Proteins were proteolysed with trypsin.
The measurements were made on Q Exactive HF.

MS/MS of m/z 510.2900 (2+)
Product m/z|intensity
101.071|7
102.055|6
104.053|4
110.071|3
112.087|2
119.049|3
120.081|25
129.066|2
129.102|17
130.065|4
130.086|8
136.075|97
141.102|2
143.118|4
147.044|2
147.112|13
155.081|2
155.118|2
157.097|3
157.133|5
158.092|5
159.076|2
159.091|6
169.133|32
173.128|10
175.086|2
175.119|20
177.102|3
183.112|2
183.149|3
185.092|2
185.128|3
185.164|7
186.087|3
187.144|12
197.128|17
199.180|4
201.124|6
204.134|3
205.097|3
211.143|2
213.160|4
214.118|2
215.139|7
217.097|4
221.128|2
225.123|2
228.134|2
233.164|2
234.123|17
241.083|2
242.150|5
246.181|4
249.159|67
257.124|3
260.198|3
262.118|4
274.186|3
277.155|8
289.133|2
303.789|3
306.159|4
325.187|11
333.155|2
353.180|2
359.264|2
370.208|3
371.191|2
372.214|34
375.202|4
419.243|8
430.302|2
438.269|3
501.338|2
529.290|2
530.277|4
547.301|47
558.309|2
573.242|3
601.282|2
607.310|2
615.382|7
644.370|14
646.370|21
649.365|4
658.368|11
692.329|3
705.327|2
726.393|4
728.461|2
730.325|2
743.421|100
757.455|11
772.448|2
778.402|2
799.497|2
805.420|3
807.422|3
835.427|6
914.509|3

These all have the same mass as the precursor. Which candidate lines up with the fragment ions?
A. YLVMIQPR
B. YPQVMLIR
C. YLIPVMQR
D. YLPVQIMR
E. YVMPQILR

D, i.e. YLPVQIMR. Per candidate, the matched b and y ions number 4 for A, 1 for B, 4 for C, 8 for D and 1 for E.

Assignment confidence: firm
Annotation: Q immonium (101.071), M immonium (104.053), R-NH3 immonium (112.087), Y immonium (136.075), y1-NH3+ (158.092), int PV-CO (169.133), y1+ (175.119), int LP-CO (183.149), int PV (197.128), int LP (211.143), int VQ (228.134), a2+ (249.159), b2+ (277.155), y2-NH3+ (289.133), y2+ (306.159), int PVQ (325.187), y6++ (372.214), y3+ (419.243), int LPVQ (438.269), y4-H2O+ (529.290), y4-NH3+ (530.277), y4+ (547.301), y5+ (646.370), y6-NH3+ (726.393), y6+ (743.421)
Probable second peptide in the scan: LQETEEALNAALVK, charge 3, m/z 510.28; its peaks: y1+ (147.112), b2+ (242.150), y2+ (246.181), y3+ (359.264), b3+ (371.191), y4+ (430.302), y5+ (501.338), b5+ (601.282), y6+ (615.382), y7+ (728.461), b6+ (730.325), y8+ (799.497)